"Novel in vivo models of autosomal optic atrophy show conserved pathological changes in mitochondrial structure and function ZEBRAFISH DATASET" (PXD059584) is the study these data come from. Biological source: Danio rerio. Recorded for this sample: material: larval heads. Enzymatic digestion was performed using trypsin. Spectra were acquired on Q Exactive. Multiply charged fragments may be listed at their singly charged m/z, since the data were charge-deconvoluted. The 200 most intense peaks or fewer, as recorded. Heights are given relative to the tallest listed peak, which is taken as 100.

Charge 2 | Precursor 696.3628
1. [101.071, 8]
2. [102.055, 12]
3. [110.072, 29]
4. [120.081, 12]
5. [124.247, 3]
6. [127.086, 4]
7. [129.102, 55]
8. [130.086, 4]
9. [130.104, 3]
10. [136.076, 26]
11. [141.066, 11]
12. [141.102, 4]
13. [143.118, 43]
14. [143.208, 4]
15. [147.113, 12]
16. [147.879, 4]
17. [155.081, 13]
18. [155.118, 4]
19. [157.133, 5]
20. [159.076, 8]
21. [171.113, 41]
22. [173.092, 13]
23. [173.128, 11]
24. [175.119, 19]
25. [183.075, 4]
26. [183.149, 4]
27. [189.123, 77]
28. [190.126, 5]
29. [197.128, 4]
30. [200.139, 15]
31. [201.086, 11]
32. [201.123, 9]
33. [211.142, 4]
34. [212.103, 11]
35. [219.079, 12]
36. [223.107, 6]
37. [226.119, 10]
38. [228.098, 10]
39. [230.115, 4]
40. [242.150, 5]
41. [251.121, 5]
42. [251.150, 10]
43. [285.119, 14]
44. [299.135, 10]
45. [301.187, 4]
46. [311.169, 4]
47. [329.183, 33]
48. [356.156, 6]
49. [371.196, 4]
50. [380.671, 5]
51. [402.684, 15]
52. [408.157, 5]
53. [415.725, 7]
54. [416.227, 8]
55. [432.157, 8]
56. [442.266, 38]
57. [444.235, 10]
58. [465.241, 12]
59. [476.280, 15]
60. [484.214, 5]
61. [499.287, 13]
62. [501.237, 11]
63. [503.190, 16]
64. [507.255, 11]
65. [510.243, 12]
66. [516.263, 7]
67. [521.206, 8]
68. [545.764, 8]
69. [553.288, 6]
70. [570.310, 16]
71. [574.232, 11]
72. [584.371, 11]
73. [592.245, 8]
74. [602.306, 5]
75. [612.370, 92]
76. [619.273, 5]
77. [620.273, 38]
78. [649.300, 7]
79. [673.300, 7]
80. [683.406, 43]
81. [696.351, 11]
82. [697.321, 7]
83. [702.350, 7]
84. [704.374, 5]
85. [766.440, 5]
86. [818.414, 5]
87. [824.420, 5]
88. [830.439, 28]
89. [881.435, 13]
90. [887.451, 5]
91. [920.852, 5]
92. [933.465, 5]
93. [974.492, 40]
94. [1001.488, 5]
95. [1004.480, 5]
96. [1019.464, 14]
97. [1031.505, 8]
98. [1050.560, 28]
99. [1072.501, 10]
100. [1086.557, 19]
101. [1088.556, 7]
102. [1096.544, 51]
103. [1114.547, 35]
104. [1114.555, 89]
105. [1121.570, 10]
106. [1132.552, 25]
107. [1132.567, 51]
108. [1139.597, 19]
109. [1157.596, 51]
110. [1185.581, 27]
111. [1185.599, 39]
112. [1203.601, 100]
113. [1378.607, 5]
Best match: KAEIGIAM[+15.9949]GSGTAVA
P(correct): 0.99
Not ruled out: n/a
Modifications: oxidation on M8; Molecular formula: C58H102N16O21S; Matched intensity: 50%; Cleavages seen: 12 of 14; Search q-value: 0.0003; Measured neutral mass: 1390.711 Da
Interpreted peaks: b13 = 1203.601 | b6 = 612.370 | b12-H2O = 1114.555 | y2 = 189.123 | b12 = 1132.567 | b7 = 683.406 | y2-H2O = 171.113 | b10 = 974.492 | b13-H2O = 1185.599 | b4 = 442.266 | b3 = 329.183 | b8 = 830.439 | b13-CH4SO = 1139.597 | b2 = 200.139 | b5 = 499.287 | internal-TA = 173.092 | internal-TA-H2O = 155.081 | imm(E) = 102.055 | internal-AM[+15.9949] = 219.079 | a6 = 584.371 | internal-AE = 201.086 | internal-GTA-H2O = 212.103 | b11-H2O 2+ = 507.255 | internal-GT-H2O = 141.066 | b9 2+ = 444.235 | b11 = 1031.505 | b8 2+ isotope = 416.227 | internal-GT = 159.076 | b8 2+ = 415.725 | b11 2+ = 516.263 | b9 = 887.451 | y3-H2O = 242.150 | y2 isotope = 190.126 | b8-CH4SO = 766.440 | b13 2+ = 602.306 | a3 = 301.187 | internal-GTA = 230.115 | internal-AE-H2O = 183.075 | b3-H2O = 311.169